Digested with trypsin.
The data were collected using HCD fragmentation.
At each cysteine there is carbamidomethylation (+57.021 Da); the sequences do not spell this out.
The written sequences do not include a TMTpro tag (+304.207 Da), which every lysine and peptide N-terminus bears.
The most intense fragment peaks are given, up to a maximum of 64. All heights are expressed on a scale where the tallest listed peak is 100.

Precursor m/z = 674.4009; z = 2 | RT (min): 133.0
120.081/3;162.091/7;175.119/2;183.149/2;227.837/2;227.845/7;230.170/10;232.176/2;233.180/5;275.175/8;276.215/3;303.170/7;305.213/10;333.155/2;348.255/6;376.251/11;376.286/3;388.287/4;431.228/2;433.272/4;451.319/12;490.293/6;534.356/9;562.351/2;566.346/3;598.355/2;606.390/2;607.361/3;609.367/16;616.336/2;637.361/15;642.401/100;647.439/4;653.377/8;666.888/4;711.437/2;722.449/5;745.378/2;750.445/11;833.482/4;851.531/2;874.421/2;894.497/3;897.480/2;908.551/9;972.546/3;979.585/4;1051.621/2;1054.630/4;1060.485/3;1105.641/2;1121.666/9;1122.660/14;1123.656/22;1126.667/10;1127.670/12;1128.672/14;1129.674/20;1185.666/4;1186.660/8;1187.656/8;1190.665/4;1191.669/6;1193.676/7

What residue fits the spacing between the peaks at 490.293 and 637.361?
That is a gap of 147.068, so it matches phenylalanine (F) (residue mass 147.068).

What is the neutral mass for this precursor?
A neutral mass of 1346.787 Da follows from (m/z − 1.00728) × 2.

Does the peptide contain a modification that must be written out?
Yes. To report: oxidation on M6.

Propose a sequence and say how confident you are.
AGGFLM(ox)K, 99%

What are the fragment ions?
{"imm(F)": 120.081, "intact tag": 305.213, "a1": 348.255, "b1": 376.251, "b2": 433.272, "y1": 451.319, "b3": 490.293, "y2-CH4SO": 534.356, "y2": 598.355, "a4": 609.367, "b4": 637.361, "parent-CH4SO++": 642.401, "y3-CH4SO": 647.439, "y3": 711.437, "a5": 722.449, "b5": 750.445, "b6-CH4SO": 833.482, "y5-CH4SO": 851.531, "b6": 897.480, "y6-CH4SO": 908.551, "y6": 972.546}

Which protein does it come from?
Phosphoglycerate kinase 1 (PGK1, P00558), residues 185 to 191.

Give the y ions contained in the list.
y1, y2, y3 and y6.